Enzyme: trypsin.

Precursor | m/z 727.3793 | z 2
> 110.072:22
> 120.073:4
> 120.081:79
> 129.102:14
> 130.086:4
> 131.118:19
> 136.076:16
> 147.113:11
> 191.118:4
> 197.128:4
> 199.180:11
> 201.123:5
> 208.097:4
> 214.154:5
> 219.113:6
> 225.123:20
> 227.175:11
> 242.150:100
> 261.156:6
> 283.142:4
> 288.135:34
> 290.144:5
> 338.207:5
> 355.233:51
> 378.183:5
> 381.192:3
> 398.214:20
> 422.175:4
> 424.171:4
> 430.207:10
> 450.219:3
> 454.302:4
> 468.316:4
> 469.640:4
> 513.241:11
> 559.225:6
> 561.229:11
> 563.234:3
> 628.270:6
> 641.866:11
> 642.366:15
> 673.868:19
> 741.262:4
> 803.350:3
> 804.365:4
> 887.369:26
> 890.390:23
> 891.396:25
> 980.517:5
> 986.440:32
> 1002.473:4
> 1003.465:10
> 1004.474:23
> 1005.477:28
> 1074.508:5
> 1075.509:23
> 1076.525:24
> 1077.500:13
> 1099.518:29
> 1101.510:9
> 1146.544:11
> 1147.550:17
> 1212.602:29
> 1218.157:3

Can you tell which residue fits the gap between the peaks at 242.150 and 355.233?
Peak-to-peak difference 113.083; matches leucine or isoleucine (L/I), residue mass 113.084.

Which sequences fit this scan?
1) IQLLVC(cam)VDDHNK [99%]

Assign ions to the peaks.
b2+ 242.150
b3+ 355.233
y8+ 986.440
y10+ 1212.602
y9+ 1099.518
y7+ 887.369
immonium H 110.072
b2-NH3+ 225.123
y3+ 398.214
y1-H2O+ 129.102
y1+ 147.113
int(LL-CO) 199.180
int(LL) 227.175
y4+ 513.241
y5+ 628.270
y2+ 261.156
a2+ 214.154
b3-NH3+ 338.207
y1-NH3+ 130.086
b4+ 468.316
int(QLLV) 454.302
y3-NH3+ 381.192

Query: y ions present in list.
y1, y2, y3, y4, y5, y7, y8, y9 and y10.

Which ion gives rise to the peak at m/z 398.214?
Ion y3+ is the peak at m/z 398.214: the last 3 residues (HNK), charge 1+.

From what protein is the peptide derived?
Uncharacterized protein HP_1429 (HP_1429, O25971, Helicobacter pylori), residues 301 to 312.

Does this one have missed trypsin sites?
Count: 0.